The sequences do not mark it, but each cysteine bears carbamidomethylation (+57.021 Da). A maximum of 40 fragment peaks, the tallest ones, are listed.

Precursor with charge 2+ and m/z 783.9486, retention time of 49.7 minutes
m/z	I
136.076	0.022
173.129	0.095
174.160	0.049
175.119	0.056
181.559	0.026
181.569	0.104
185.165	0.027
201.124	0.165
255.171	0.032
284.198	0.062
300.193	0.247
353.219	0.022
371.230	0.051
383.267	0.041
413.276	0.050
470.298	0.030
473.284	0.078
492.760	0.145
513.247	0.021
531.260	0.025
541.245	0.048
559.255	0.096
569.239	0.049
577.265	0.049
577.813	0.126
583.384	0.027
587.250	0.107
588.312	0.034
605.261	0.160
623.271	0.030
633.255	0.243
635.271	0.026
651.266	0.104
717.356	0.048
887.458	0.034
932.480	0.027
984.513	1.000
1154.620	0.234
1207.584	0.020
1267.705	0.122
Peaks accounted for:
173.129 a2
175.119 y1
201.124 b2
284.198 int IK(ac)
300.193 b3
383.267 int VIK(ac)
413.276 b4
473.284 y4
492.760 y8(2+)
577.813 y9(2+)
583.384 b5
588.312 y5
717.356 y6
887.458 y7
984.513 y8
1154.620 y9
1267.705 y10
Ranking:
1. SLVIK(ac)PK(ac)EDAQVR [fairly confident]
PTMs: acetylation on K5 and acetylation on K7
Elemental formula: C69H119N19O22
Share of listed intensity explained: 65%
Bonds covered: 9 of 12
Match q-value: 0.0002
Protein's organism: Saccharomyces cerevisiae

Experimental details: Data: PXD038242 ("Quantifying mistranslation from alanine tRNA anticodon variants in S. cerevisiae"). The analysed material came from Saccharomyces cerevisiae. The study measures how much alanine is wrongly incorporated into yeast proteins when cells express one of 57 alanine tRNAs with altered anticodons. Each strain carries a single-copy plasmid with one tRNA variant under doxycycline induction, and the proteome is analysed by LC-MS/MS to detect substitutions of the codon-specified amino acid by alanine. Sample details: material: cells; medium: medium lacking leucine and uracil. The sample was digested using trypsin. The instrument in this experiment was Orbitrap Eclipse; ions were fragmented by HCD.